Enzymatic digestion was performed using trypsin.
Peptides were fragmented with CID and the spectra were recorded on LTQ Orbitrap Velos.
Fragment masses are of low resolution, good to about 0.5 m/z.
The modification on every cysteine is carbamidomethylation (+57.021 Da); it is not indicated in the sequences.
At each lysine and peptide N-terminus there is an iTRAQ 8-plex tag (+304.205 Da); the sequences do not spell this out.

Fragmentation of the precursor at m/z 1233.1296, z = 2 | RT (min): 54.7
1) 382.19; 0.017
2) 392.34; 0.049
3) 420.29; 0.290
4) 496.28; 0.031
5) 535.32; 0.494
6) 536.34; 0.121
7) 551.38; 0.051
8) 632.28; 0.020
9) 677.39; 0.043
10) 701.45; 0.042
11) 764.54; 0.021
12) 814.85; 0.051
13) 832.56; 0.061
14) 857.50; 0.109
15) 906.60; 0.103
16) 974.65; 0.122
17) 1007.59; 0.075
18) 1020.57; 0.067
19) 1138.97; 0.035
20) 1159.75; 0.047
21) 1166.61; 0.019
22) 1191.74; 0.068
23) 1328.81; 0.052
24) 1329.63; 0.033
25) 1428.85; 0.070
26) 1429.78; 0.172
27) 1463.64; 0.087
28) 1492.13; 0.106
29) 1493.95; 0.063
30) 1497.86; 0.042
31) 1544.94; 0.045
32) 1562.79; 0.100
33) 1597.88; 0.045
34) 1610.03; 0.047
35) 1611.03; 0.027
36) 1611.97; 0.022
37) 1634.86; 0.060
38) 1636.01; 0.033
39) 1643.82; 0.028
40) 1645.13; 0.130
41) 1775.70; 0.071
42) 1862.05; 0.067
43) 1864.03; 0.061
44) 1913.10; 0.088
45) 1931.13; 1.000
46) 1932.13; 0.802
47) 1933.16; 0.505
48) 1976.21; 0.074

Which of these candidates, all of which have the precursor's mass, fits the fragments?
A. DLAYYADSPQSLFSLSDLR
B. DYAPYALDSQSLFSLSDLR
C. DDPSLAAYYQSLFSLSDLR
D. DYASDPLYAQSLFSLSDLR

C, which is DDPSLAAYYQSLFSLSDLR.

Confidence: 99%
Labelled peaks:
1328.81 → y11
1492.13 → y12
1562.79 → y13
1931.13 → y17
420.29 → b1
535.32 → b2
632.28 → b3
832.56 → b5
974.65 → b7
1428.85 → b10
1976.21 → b15
1020.57 → y9-NH3
1544.94 → y13-H2O
1913.10 → y17-H2O
701.45 → b4-H2O
1497.86 → b11-H2O
392.34 → a1
536.34 → b2 isotope
1329.63 → y11 isotope
1932.13 → y17 isotope